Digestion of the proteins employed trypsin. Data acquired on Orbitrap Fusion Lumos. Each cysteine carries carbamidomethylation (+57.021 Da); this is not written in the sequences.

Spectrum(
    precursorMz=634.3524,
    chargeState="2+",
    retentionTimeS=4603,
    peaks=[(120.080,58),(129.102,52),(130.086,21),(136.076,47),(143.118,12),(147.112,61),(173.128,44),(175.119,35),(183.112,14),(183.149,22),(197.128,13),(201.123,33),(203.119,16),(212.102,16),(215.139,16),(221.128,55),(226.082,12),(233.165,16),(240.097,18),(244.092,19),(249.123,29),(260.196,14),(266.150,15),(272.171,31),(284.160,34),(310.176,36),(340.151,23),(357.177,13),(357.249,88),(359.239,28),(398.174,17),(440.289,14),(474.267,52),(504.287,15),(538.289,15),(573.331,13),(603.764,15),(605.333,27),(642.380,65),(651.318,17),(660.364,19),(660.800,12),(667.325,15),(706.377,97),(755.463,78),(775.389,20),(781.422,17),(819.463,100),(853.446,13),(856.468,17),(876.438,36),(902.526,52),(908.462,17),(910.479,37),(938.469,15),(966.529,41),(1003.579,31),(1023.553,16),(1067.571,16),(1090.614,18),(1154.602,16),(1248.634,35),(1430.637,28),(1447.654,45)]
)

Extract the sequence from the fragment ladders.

From precursor m/z 634.3524 and charge 2+, the neutral mass comes to 1266.690 Da.

Stepping through the y ions from the C-terminus, beginning from water plus a proton (19.018):
y1 147.112: +128.094 = K
y2 260.196: +113.084 = L/I
y3 357.249: +97.053 = P
y4 504.287: +147.038 = M(+15.99)
y5 605.333: +101.046 = T
y6 706.377: +101.044 = T
y7 819.463: +113.086 = L/I
y8 966.529: +147.066 = F
y9 1067.571: +101.042 = T
y10 1154.602: +87.031 = S
From the last y ion up to MH+: 113.10 = L/I

We match the spectrum to LSTFLTTM(ox)PLK, calculated mass 1266.689 Da. Note that the steps do not separate L from I.

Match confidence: 99%
Fragment annotation: 120.080: immonium F; 129.102: y1-H2O; 130.086: y1-NH3; 147.112: y1; 173.128: a2; 183.112: b2-H2O; 201.123: b2; 260.196: y2; 284.160: b3-H2O; 357.249: y3; 440.289: y4-CH4SO; 504.287: y4; 605.333: y5; 642.380: y6-CH4SO; 706.377: y6; 755.463: y7-CH4SO; 819.463: y7; 966.529: y8; 1003.579: y9-CH4SO; 1067.571: y9; 1090.614: y10-CH4SO; 1154.602: y10